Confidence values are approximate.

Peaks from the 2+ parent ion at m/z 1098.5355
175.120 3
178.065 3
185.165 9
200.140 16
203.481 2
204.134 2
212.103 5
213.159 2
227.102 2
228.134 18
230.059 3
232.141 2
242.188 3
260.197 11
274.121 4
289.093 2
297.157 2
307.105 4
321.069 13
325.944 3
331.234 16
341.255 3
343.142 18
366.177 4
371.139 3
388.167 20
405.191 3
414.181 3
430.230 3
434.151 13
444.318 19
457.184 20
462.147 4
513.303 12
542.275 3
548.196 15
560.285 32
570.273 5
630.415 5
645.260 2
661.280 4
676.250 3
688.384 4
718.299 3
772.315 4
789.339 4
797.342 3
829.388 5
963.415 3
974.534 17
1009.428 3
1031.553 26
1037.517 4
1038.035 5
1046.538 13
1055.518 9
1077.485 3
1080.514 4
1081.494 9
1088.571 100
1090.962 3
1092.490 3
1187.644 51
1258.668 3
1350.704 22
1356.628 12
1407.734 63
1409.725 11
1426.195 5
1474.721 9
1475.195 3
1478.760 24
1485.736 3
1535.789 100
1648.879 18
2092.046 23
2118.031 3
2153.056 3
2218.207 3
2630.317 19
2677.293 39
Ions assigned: 185.17: int. VI-CO; 200.14: a2; 212.10: int. GGP; 213.16: int. VI; 228.13: b2; 242.19: y2-H2O; 260.20: y2; 274.12: int. IC[Carbamidomethyl]; 321.07: int. C[Carbamidomethyl]C[Carbamidomethyl]; 331.23: y3; 371.14: b3-NH3; 388.17: b3; 434.15: int. IC[Carbamidomethyl]C[Carbamidomethyl]; 444.32: y4; 548.20: b4; 630.42: y6; 661.28: b5; 718.30: b6; 772.32: b7-NH3; 789.34: b7; 974.53: y9; 1009.43: b9; 1031.55: y10; 1088.57: y11; 1187.64: y12; 1350.70: y13; 1407.73: y14; 1478.76: y15; 1535.79: y16; 1648.88: y17
Ranked matches:
1) NIC[Carbamidomethyl]C[Carbamidomethyl]IGAGYVGGPSC[Carbamidomethyl]SVIALK [99%]
Monoisotopic mass: 2195.0537 Da; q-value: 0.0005; Source protein: UDP-glucose 6-dehydrogenase (NEMVEDRAFT_v1g191320, A7SMD7); Location: 6-26; Precursor neutral mass: 2195.056 Da; Stretches of unproven order: N1-I2, P13-C15, S16-V17, L20-K21

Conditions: The sample was prepared from Nematostella vectensis. The peptides result from digestion with trypsin. Instrument for these spectra: Q Exactive. Multiply charged fragments may be listed at their singly charged m/z, since the data were charge-deconvoluted.